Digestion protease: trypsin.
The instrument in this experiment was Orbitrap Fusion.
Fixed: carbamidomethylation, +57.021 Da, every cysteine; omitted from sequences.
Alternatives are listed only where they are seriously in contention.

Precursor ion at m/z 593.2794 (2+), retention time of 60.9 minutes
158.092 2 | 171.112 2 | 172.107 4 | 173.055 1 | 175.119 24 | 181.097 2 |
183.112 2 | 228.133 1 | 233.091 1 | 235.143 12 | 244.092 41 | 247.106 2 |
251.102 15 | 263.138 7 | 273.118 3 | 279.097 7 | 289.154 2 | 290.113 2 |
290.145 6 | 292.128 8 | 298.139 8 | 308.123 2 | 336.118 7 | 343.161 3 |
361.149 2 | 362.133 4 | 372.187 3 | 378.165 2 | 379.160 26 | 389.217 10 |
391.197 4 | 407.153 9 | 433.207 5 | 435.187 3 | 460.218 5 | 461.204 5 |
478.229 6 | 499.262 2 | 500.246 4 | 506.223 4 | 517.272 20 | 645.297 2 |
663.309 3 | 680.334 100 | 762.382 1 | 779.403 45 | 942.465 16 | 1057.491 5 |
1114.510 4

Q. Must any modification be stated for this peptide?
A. None to report.

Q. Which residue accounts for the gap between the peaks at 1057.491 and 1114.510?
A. Gap 57.019: glycine (G), residue mass 57.021.

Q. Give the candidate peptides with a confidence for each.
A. AGDYVYQVDR (confident, 99%)

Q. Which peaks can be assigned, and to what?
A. y1 = 175.119; y2 = 290.145; y3 = 389.217; y4 = 517.272; y5 = 680.334; y6 = 779.403; y7 = 942.465; y8 = 1057.491; y9 = 1114.510; b3 = 244.092; b4 = 407.153; b5 = 506.223; y1-17 = 158.092; y2-17 = 273.118; y3-17 = 372.187; y4-18 = 499.262; y4-17 = 500.246; y5-17 = 663.309; y6-17 = 762.382; a4 = 379.160; a5 = 478.229; internal GD = 173.055; internal QV = 228.133; internal YV-28 = 235.143; internal DY-28 = 251.102; internal YV = 263.138; internal DY = 279.097; internal YQ = 292.128; internal GDY = 336.118; internal QVD = 343.161; internal DYV = 378.165; internal VYQ = 391.197; internal GDYV = 435.187

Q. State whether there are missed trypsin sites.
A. No missed cleavages.

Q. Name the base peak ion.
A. m/z 680.334 is due to y5, that is, the last 5 residues (YQVDR), charge 1+.

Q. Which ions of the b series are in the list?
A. b3, b4 and b5.

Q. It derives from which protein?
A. Excinuclease ABC subunit A (SPO2213a, V5V0K4, Ruegeria pomeroyi), residues 104 to 113.